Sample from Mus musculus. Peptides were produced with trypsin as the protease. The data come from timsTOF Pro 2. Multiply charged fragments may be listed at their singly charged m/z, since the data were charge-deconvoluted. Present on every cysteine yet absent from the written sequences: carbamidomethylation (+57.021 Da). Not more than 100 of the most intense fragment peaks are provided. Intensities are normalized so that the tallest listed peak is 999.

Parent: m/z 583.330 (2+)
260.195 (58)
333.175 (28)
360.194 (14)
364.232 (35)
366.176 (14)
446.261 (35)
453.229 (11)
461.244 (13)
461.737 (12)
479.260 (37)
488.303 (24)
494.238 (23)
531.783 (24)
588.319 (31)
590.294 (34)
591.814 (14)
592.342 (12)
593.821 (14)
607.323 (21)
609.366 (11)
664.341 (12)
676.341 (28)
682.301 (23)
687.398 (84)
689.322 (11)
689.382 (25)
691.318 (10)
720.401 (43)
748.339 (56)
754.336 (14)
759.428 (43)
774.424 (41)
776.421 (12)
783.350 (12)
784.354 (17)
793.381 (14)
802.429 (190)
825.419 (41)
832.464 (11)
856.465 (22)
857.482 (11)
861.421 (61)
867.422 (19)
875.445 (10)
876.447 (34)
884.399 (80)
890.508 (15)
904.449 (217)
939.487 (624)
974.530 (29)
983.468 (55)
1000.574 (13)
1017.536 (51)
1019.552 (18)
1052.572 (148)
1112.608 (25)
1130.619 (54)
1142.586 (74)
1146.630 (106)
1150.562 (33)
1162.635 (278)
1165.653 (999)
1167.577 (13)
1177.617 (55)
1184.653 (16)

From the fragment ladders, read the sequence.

The precursor sits at m/z 583.330 with charge 2+, so the neutral mass is 1164.645 Da.

With water plus a proton (19.018) as the starting point, the y ladder from the C-terminus reads:
y(n) 333.175: +314.157 = maybe K + W, or Q + W; order not shown
y(n) 446.261: +113.086 = L/I
y(n) 687.398: +241.137 = maybe L/I + Q; order not shown
y(n) 802.429: +115.031 = D
y(n) 939.487: +137.058 = H
y(n) 1052.572: +113.085 = L/I
What is left from the last y ion to MH+: 113.08 = L/I

Start at 1.007 (a proton) and follow the b series from the N-terminus:
b(n) 364.232: +363.225 = an unassigned stretch
b(n) 479.260: +115.028 = D
b(n) 592.342: +113.082 = L/I
b(n) 720.401: +128.059 = Q
b(n) 890.508: +170.107 = maybe A + V, or G + L/I; order not shown
b(n) 1019.552: +129.044 = E
Step from the last b ion to MH+ less water: 128.09 = K

The complement of y 333.175 lies 57.02 from b 890.508: G

The matching sequence is LLHDLQIGEK, which has a calculated mass of 1164.650 Da. These steps cannot tell L from I.

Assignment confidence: very strong, 99%
Fragment assignments:
precursor: 1165.653
y8: 939.487
y7: 802.429
y9: 1052.572
y6: 687.398
b6: 720.401
b4: 479.260
b3: 364.232
y4: 446.261
y3: 333.175
internal HDLQ: 494.238
b9: 1019.552
b8: 890.508
internal LHD: 366.176
b4-H2O: 461.244
y8-NH3^2+: 461.737
b5: 592.342